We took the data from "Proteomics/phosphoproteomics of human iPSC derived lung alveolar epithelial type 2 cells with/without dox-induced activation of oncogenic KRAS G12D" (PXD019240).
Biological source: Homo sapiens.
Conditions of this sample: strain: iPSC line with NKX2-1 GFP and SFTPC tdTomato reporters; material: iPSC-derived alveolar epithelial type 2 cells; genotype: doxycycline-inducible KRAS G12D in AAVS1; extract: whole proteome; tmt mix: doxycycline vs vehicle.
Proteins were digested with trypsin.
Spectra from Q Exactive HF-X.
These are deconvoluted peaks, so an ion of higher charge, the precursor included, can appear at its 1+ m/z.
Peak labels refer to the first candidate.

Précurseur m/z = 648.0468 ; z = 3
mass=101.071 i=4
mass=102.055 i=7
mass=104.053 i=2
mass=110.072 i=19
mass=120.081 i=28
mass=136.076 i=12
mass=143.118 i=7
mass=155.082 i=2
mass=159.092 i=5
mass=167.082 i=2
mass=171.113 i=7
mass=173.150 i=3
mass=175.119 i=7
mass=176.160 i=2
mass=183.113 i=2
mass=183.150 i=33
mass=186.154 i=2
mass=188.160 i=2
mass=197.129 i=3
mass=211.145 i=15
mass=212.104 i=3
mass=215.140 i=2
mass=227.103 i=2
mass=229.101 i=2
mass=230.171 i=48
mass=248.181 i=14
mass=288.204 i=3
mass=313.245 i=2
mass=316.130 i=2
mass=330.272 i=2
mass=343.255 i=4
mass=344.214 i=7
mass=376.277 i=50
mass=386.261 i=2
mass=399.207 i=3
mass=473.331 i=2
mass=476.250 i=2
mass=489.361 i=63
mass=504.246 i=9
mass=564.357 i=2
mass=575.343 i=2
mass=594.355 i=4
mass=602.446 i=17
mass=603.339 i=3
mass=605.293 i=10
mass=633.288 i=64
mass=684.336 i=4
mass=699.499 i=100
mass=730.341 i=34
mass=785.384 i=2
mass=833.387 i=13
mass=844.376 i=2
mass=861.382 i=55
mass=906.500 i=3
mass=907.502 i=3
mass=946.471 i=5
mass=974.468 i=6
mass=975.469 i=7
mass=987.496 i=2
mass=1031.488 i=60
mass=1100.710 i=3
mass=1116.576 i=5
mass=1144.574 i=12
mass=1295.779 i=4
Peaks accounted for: y4 at 699.499; b3 at 633.288; y2 at 489.361; b7 at 1031.488; b5 at 861.382; y1 at 376.277; whole tag at 230.171; b4 at 730.341; int. PI-28 at 183.150; y3 at 602.446; int. PI at 211.145; a5 at 833.387; b8 at 1144.574; a3 at 605.293; b2 at 504.246; b1 at 344.214; int. IG-28 at 143.118; immonium E at 102.055; int. IG at 171.113; b6 at 974.468; a6 at 946.471; a8 at 1116.576; int. VP at 197.129; int. PMIG at 399.207; immonium M at 104.053; int. PM at 229.101; a2 at 476.250; int. EP at 227.103
Candidate peptides:
1) (tmt)-NC(cam)EPMIGLVPILK(tmt) (very high, 99%)
Monoisotopic mass: 1941.1197 Da; Share of listed intensity explained: 79%; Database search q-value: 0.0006; From protein: Small ribosomal subunit protein uS7m (MRPS7, Q9Y2R9); Protein positions: 151-163; Protein's organism: Homo sapiens; Measured neutral mass: 1941.119 Da; Stretches of unproven order: none